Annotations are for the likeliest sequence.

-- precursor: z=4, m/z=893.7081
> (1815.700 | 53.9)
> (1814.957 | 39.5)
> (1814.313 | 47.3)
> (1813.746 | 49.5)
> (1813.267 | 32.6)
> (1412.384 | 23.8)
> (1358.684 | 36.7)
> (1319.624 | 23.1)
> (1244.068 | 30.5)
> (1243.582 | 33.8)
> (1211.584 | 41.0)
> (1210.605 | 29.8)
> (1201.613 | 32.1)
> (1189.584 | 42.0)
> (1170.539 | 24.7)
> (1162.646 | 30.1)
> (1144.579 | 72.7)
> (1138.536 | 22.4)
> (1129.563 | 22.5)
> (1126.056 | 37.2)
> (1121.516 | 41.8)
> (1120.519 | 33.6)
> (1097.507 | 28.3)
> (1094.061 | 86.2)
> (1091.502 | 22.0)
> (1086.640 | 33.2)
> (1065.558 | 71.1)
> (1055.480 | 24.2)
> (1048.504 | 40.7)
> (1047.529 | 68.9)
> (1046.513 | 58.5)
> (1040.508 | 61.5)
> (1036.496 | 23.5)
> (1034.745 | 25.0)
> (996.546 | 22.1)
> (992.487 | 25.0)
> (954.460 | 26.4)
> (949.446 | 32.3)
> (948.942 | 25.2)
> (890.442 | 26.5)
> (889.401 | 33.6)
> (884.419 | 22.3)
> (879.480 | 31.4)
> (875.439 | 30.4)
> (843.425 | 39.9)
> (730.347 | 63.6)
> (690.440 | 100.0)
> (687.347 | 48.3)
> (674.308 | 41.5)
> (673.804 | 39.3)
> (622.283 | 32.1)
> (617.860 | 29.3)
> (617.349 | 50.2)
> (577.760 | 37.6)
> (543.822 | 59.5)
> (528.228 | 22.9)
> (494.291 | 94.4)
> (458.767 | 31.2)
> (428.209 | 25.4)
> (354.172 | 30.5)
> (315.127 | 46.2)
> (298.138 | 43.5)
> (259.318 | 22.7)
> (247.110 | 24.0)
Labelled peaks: y10 at 1047.529, y11 +P at 1144.579, y17 2+ at 948.942, y20 2+ +EDV at 1120.519, y22 2+ +FV at 1243.582, b6 at 690.440, b8 2+ +PE at 458.767, b9 2+ +A at 494.291, b10 +V at 1086.640, b10 2+ at 543.822, b11 2+ +F at 617.349, y22-CH4SO 2+ at 1211.584, y24-H2O 2+ at 1319.624, PEA internal at 298.138, y17 2+ iso1 at 949.446
Candidate sequences: {"RLHLGIPEAVFVEDVDSFM[Oxidation]KQPGNETADTVLK": "90%"}
Mods: oxidation on M19 | Monoisotopic mass: 3570.8028 Da | Mass error: +0.1 ppm | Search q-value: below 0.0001 | Taxon: Homo sapiens | Measured neutral mass: 3570.803 Da | Order taken from the database: R1-I6, P7-E8, E13-V15, D16-Q21, G23-K32

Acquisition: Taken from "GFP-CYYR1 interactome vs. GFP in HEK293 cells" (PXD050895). The sample originates from Homo sapiens. Recorded for this sample: strain: HEK293; material: cell lysate; extract: GFP-Trap affinity pull-down. Peptides were generated by digestion with trypsin. For these measurements the instrument was Q Exactive HF-X and fragmentation was done by HCD.